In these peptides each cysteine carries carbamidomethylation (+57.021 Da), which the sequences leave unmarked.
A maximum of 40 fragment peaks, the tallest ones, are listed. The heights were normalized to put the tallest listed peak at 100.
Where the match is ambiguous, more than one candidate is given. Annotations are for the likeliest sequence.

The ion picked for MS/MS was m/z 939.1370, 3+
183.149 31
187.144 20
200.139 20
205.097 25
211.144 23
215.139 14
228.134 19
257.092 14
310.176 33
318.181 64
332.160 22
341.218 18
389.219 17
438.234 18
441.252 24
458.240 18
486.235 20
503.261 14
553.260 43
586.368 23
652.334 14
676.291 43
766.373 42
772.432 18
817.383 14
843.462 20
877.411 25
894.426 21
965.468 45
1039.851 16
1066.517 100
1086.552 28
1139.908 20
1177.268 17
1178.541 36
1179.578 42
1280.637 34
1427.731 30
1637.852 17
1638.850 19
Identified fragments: 183.149 = int(PL-CO) | 187.144 = int(TI-CO) | 205.097 = b2+ | 211.144 = int(PL) | 215.139 = int(TI) | 310.176 = y2+ | 318.181 = b3+ | 332.160 = int(PYA) | 389.219 = b4+ | 438.234 = y3+ | 486.235 = b5-NH3+ | 503.261 = b5+ | 553.260 = y4+ | 652.334 = y5+ | 676.291 = int(PYASEQ) | 766.373 = y6+ | 817.383 = b8-NH3+ | 877.411 = y7-NH3+ | 894.426 = y7+ | 965.468 = y8+ | 1066.517 = y9+ | 1178.541 = b11+ | 1280.637 = y11+ | 1427.731 = y12+ | 1637.852 = y14+ | 1638.850 = y14+ isotope
Peptide: GFLANPYASEQPLFTITAQNVDQYK [99%]
Modifications: none | Formula: C129H191N31O40 | Theoretical neutral mass: 2814.3865 Da | Error: +1.0 ppm | Share of listed intensity explained: 73% | Backbone bonds with an ion: 15 of 24 | Source protein: Uncharacterized protein PA3922 (PA3922, Q9HX91) | Protein positions: 71-95 | Organism: Pseudomonas aeruginosa

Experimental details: The sample under study is from Pseudomonas aeruginosa PAO1. Sample details: material: cells; medium: M9 minimal medium; time: 16 h (mid-log phase). Enzyme: trypsin. Analysis was carried out on Q Exactive.